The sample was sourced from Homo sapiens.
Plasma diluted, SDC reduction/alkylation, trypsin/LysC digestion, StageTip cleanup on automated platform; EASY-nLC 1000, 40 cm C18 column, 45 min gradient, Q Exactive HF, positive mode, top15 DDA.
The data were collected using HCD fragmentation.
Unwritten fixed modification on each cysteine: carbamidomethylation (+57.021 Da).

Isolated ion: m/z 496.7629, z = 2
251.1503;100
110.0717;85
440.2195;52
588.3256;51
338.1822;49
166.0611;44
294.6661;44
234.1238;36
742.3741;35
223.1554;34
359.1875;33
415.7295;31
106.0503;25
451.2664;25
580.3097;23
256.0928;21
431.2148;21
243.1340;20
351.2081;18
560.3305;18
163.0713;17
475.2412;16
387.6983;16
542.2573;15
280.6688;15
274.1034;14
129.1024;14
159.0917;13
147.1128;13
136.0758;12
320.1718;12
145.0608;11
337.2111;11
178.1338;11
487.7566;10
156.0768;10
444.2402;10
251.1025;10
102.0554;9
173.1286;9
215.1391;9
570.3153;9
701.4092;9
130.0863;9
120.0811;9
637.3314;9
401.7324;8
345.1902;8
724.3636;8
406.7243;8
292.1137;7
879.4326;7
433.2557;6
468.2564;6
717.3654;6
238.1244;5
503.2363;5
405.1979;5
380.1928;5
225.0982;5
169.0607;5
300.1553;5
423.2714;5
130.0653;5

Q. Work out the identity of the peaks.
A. {"Imm-E": 102.0554, "y1": 106.0503, "Imm-H": 110.0717, "y2-H2O": 145.0608, "y2": 163.0713, "LE-CO internal": 215.1391, "a2": 223.1554, "HS internal": 225.0982, "LE internal": 243.1340, "b2": 251.1503, "y3-H2O": 274.1034, "y3": 292.1137, "b5^2+": 294.6661, "LEG internal": 300.1553, "b3-H2O": 320.1718, "b3": 338.1822, "b6^2+": 351.2081, "HLE internal": 380.1928, "y4": 405.1979, "b7-H2O^2+": 406.7243, "b7^2+": 415.7295, "a4": 423.2714, "y8-H2O^2+": 431.2148, "b4-H2O": 433.2557, "y8^2+": 440.2195, "b8^2+": 444.2402, "b4": 451.2664, "HSLH internal": 475.2412, "parent-H2O^2+": 487.7566, "y5": 542.2573, "a5": 560.3305, "b5-H2O": 570.3153, "b5": 588.3256, "y6-H2O": 637.3314, "b6": 701.4092, "y7-H2O": 724.3636, "y7": 742.3741, "y8": 879.4326}

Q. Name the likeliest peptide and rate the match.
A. LHSLHLEGS - 0.99

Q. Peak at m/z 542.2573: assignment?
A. The peak at m/z 542.2573 is the ion y5, which here means the last 5 residues (HLEGS), charge 1+.

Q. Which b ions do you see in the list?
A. b2, b3, b4, b5, b6, b7 and b8.

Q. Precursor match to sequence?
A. The theoretical m/z is 496.7616, which gives an error of +2.6 ppm.

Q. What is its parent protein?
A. Insulin-like growth factor-binding protein complex acid labile subunit (IGFALS, P35858), residues 388 to 396.